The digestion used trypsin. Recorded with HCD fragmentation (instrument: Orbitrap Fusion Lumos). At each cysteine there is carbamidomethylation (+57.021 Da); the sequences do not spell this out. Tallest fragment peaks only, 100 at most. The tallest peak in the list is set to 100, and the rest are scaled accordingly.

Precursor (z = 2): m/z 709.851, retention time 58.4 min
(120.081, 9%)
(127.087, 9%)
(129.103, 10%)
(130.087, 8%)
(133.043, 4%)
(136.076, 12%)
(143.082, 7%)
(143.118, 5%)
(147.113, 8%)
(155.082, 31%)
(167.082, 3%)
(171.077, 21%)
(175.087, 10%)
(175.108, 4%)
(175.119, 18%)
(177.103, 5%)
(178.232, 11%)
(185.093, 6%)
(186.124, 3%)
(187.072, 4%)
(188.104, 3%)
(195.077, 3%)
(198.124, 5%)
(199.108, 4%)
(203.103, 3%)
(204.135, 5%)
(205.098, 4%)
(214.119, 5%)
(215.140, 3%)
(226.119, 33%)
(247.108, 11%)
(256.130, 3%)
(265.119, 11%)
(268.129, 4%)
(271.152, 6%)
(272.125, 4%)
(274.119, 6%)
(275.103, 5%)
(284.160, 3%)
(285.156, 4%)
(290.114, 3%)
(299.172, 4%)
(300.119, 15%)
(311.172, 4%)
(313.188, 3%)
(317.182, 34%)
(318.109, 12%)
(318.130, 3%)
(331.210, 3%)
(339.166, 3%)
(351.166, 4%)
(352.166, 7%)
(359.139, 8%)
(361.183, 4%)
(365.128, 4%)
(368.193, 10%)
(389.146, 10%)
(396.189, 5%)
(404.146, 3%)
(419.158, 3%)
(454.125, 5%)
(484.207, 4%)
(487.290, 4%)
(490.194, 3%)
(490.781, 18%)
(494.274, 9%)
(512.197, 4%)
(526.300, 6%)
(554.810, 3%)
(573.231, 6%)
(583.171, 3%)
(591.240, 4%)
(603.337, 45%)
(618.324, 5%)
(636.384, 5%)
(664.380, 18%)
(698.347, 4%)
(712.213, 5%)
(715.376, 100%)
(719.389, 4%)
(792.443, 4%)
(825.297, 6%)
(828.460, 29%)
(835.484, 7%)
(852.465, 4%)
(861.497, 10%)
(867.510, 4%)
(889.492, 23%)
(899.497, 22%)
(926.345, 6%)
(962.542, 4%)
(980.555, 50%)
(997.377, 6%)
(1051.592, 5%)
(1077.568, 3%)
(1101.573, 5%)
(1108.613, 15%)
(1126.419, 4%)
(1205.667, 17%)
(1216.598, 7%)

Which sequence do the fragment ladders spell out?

A neutral mass of 1417.687 Da follows from the precursor at m/z 709.851 with charge 2+.

y ladder (C-terminus first), start = water + proton (19.018):
y1 175.119: +156.101 = R
y? 361.183: +186.064 = a gap (could be W, or A + D, or E + G, in either order)
y? 618.324: +257.141 = a gap (could be E + K, or R + T, in either order)
y? 715.376: +97.052 = P
y? 828.460: +113.084 = L/I
y? 899.497: +71.037 = A
y? 1101.573: +202.076 = a gap (could be A + M, or D + S, or T + T, in either order)
y? 1216.598: +115.025 = D
Final y -> MH+: 202.10 = a gap (could be A + M, or T + T, in either order)

b series read N-terminus first; origin at a proton (1.007):
b2 203.103: +202.096 = a gap (could be A + M, or T + T, in either order)
b3 318.130: +115.027 = D
b5 591.240: +273.110 = a gap (could be C(+57.02) + L/I, or S + W, in either order)

Putting the steps together: (202.096 Da)D(202.076 Da)ALP(257.141 Da)(186.064 Da)R. This is not a full sequence. Mass does not tell L from I, so L stands for either.

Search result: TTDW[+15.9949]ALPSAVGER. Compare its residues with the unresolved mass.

TT accounts for the 202.096 gap (calc. 202.095).
W[+15.9949] accounts for the 202.076 gap (calc. 202.074).
SAV accounts for the 257.141 gap (calc. 257.138).
GE accounts for the 186.064 gap (calc. 186.064).
The peptide's calculated mass is 1417.684 Da.

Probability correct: 90%
Assigned peaks: 175.119 y1 | 361.183 y3 | 618.324 y6 | 715.376 y7 | 828.460 y8 | 899.497 y9 | 1101.573 y10 | 1216.598 y11 | 203.103 b2 | 318.130 b3 | 591.240 b5 | 698.347 y7-NH3 | 185.093 b2-H2O | 300.119 b3-H2O | 573.231 b5-H2O | 175.108 a2 | 256.130 int. PSA | 389.146 int. DW[+15.9949]A | 419.158 int. TDW[+15.9949] | 490.194 int. TDW[+15.9949]A